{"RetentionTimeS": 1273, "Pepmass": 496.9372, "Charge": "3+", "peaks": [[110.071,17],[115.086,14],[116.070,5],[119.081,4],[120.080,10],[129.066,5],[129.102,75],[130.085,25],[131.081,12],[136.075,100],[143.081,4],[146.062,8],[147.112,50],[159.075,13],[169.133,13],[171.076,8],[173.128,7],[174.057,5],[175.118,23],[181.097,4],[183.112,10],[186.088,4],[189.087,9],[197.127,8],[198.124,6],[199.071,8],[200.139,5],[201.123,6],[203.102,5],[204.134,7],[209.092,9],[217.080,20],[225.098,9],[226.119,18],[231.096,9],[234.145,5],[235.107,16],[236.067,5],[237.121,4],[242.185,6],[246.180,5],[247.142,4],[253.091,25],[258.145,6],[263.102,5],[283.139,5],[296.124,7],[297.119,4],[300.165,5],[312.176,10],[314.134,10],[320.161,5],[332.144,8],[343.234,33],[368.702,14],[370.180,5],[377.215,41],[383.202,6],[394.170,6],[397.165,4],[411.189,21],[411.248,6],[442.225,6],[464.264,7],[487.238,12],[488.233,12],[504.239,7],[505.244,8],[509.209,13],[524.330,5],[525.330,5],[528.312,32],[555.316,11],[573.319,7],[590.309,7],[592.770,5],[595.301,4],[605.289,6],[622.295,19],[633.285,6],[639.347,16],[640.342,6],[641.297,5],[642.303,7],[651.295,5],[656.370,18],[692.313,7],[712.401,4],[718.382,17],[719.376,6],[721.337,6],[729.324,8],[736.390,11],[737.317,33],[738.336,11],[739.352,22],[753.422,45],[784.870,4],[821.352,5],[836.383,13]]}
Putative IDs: {"IKTETYPQGQPVK": "99%"}
Modifications: none | Monoisotopic mass: 1487.7984 Da | Cleavages seen: 8 of 12 | Taxon: Homo sapiens | Precursor neutral mass: 1487.790 Da | Order not shown by the fragments: I1-K2, E4-T5, G9-P11
Ion assignments: 129.102 = y_1-18 | 130.085 = y_1-17 | 136.075 = immonium Y | 147.112 = y_1 | 242.185 = b_2 | 246.180 = y_2 | 283.139 = int PQG | 314.134 = int TET-18 | 332.144 = int TET | 343.234 = b_3 | 377.215 = y_7(2+) | 528.312 = y_5 | 555.316 = b_5-18 | 573.319 = b_5 | 639.347 = y_6-17 | 656.370 = y_6 | 736.390 = b_6 | 753.422 = y_7

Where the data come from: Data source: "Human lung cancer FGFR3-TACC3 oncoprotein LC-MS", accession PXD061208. Species of origin: Homo sapiens. Experimental condition: strain: A549; material: cell lysate immunoprecipitate; genotype: FGFR3 overexpression; extract: anti-FLAG immunoprecipitation. Protease: trypsin. Run on Orbitrap Exploris 480, fragmented with HCD.